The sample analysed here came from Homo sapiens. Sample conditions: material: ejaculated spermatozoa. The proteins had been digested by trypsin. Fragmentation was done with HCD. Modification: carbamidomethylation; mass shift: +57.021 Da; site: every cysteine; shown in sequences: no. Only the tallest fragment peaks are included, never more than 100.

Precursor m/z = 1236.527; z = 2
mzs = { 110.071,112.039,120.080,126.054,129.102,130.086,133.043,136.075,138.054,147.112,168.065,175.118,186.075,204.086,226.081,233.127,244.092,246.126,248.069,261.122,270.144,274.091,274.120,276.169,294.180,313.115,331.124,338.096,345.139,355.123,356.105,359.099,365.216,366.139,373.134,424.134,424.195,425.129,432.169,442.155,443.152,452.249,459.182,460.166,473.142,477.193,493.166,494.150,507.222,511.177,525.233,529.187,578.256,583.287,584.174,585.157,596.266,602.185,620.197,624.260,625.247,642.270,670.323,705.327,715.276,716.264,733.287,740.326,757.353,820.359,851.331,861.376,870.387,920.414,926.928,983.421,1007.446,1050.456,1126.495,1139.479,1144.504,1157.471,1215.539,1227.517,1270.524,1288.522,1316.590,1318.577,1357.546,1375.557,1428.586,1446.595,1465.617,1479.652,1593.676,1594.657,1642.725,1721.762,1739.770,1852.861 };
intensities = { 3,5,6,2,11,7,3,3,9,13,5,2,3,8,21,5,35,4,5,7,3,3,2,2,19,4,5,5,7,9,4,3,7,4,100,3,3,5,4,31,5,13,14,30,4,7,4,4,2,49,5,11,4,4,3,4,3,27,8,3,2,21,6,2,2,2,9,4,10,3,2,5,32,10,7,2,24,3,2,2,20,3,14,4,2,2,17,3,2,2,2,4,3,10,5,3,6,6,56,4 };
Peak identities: 110.071 H immonium, 120.080 F immonium, 129.102 y1-H2O, 130.086 y1-NH3, 133.043 C(cam) immonium, 136.075 Y immonium, 147.112 y1, 226.081 b2-H2O, 233.127 int. PY-CO, 244.092 b2, 246.126 int. CL-CO, 248.069 int. SC, 261.122 int. PY, 274.120 int. CL, 276.169 y2-H2O, 294.180 y2, 313.115 int. NES-H2O, 331.124 int. NES, 345.139 a3, 355.123 b3-H2O, 356.105 b3-NH3, 365.216 y3, 373.134 b3, 432.169 a4, 442.155 b4-H2O, 452.249 y4, 460.166 b4, 525.233 int. PYYT, 583.287 y5, 596.266 int. PYYTA, 602.185 b5-H2O, 620.197 b5, 670.323 y6, 715.276 b6-H2O, 733.287 b6, 740.326 y13 2+, 757.353 y7, 861.376 y15-H2O 2+, 870.387 y15 2+, 920.414 y8, 926.928 y16 2+, 1007.446 y9, 1050.456 y18 2+, 1126.495 y10-H2O, 1144.504 y10, 1215.539 y11, 1227.517 precursor-H2O 2+, 1316.590 y12, 1479.652 y13, 1642.725 y14, 1721.762 y15-H2O, 1739.770 y15, 1852.861 y16
Potential peptides:
* (ac)-SNESCLPYYTAHSYSSMSAFK (99%)
Molecular formula: C108H154N26O37S2; Calculated monoisotopic mass: 2471.0410 Da; Bonds covered: 19 of 20; Source protein: Golgi-associated RAB2 interactor protein 3 (GARIN3, Q8TC56); Protein positions: 2-22; Protein's organism: Homo sapiens; Precursor neutral mass: 2471.039 Da; Order taken from the database: S1-N2